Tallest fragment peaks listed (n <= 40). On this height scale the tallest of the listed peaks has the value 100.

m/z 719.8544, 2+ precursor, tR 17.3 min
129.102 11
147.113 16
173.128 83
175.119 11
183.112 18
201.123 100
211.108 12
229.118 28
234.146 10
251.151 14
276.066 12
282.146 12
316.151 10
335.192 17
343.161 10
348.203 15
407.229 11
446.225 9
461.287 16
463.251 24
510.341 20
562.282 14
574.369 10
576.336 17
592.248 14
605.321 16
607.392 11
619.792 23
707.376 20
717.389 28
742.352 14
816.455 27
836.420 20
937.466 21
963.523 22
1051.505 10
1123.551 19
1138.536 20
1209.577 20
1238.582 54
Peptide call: TVDC[Carbamidomethyl]FVSRPTEK, probability 0.98
Modifications: carbamidomethylation on C4
Molecular formula: C61H99N17O21S
Precursor mass error: +1.4 ppm
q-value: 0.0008
Precursor neutral mass: 1437.694 Da
Residues whose order the peaks leave open: T1-V2, S7-E11
Fragment assignments: 129.102 [y(1)-H2O] | 147.113 [y(1)] | 173.128 [a(2)] | 183.112 [b(2)-H2O] | 201.123 [b(2)] | 276.066 [int DC[Carbamidomethyl]] | 316.151 [b(3)] | 562.282 [y(9)++] | 619.792 [y(10)++] | 717.389 [y(6)] | 816.455 [y(7)] | 963.523 [y(8)] | 1123.551 [y(9)] | 1238.582 [y(10)]
Another precursor seems to contribute: EVASNTEMIQTSK, 2+, precursor 719.35. Ions: 229.118 [b(2)] | 234.146 [y(2)] | 335.192 [y(3)] | 463.251 [y(4)] | 576.336 [y(5)] | 707.376 [y(6)] | 836.420 [y(7)] | 937.466 [y(8)] | 1051.505 [y(9)] | 1138.536 [y(10)] | 1209.577 [y(11)]

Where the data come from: Sample: Bos taurus. Sample details: strain: Holstein; material: rumen epithelium. The protease here was trypsin. Spectra from Q Exactive HF, fragmentation method HCD.